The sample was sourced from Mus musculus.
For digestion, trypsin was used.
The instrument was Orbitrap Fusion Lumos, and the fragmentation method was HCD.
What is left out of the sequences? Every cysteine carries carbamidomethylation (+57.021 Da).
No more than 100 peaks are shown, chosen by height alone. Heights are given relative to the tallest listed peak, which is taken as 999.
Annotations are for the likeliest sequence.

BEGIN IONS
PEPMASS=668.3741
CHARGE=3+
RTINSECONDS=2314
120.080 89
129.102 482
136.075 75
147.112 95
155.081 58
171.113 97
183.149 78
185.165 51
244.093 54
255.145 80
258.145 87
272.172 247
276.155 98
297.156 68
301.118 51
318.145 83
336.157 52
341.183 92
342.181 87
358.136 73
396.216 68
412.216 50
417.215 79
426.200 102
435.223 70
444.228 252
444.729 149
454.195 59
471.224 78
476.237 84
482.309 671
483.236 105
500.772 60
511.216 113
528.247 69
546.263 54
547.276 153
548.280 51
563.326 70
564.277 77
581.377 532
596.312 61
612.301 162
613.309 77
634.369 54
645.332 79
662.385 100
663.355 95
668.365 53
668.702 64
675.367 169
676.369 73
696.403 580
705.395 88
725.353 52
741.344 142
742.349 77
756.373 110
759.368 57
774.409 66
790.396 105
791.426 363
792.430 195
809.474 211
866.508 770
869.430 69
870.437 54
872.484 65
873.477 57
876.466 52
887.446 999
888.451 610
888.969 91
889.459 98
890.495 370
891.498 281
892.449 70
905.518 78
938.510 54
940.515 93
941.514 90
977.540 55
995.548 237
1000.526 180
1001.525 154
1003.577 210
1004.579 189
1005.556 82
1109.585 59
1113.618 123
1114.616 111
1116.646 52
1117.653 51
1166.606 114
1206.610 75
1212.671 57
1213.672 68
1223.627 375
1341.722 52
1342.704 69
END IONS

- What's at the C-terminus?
  K, lysine.

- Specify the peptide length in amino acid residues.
  Its length is 18 residues.

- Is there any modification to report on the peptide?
  No.

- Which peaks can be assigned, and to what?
  y1 +K	147.11
y2 +E	276.16
y4 +AE	476.24
y5 +A	547.28
y6 +K	675.37
y7 +D	790.40
y8 +P	887.45
y8++	444.23
y9 +L	1000.53
y9++	500.77
y10 +L	1113.62
y11 +V	1212.67
y12 +E	1341.72
b5	563.33
b6 +V	662.39
b7 +E	791.43
b7++	396.22
b8 +V	890.50
b9 +L	1003.58
b10 +L	1116.65
y1-H2O	129.10
y2-H2O	258.15
y8-H2O	869.43
y8-H2O++	435.22
b7-NH3	774.41
b8-H2O	872.48
internal-SFT-H2O	318.15
internal-SFT	336.16
internal-PDK	341.18
internal-PDKA	412.22
internal-PDKAAE	612.30
immonium F	120.08
y8++ isotope	444.73
y5 isotope	548.28
internal-PDKAAE isotope	613.31
y6 isotope	676.37
b7 isotope	792.43
y8-H2O isotope	870.44
y8 isotope	888.45
y8 2nd isotope	889.46
b8 isotope	891.50
y9 isotope	1001.53
b9 isotope	1004.58
y10 isotope	1114.62
b10 isotope	1117.65
y11 isotope	1213.67

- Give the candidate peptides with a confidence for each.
  KVSFTVEVLLPDKAAEEK
Conf.: very strong, 99%
Apparently also in the isolation window: IGGNEGIDVPIPR/2 at m/z 668.86, with b2 171.11, y2 272.17, y4 482.31, y5 581.38, y6 696.40, y8 866.51, y9 995.55, y11 1166.61